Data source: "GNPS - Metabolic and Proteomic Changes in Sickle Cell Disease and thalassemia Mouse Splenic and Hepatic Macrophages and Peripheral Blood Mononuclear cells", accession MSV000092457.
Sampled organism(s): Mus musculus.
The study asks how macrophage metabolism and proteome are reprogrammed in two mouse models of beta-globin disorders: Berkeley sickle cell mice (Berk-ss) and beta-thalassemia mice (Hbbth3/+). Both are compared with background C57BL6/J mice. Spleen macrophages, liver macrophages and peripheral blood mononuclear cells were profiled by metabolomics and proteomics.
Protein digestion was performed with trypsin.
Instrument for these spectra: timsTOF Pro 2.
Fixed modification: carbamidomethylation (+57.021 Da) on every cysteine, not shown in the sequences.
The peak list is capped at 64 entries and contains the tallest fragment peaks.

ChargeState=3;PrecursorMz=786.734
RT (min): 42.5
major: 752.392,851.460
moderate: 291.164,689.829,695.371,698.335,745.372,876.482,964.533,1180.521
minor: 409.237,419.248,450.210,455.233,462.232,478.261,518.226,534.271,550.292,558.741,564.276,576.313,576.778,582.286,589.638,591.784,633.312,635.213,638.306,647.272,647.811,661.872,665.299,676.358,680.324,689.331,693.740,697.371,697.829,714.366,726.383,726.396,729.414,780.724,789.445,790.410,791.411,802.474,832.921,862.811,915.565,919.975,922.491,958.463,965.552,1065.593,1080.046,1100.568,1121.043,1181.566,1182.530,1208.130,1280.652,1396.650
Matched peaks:
ion	m/z
y3	291.164
GLQY internal	462.232
KEEM internal	518.226
b4	534.271
y5-H2O	564.276
y5	582.286
b10-H2O 2+	638.306
b11-NH3 2+	689.331
b11-NH3 2+ isotope	689.829
y6	695.371
b11 2+	697.829
b12-H2O 2+	745.372
y7	752.392
parent-H2O 3+	780.724
b6	791.411
y8	851.460
y9	964.533
y10	1065.593
b9	1180.521
Putative peptide: SLFWKEEMELTLVGLQYSGK - 98%
Modifications: none | Molecular formula: C109H168N24O32S | Calculated monoisotopic mass: 2357.1977 Da | Bonds covered: 10 of 19 | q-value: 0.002 | From protein: ADP-ribosylation factor-like protein 8B (Arl8b, Q9CQW2)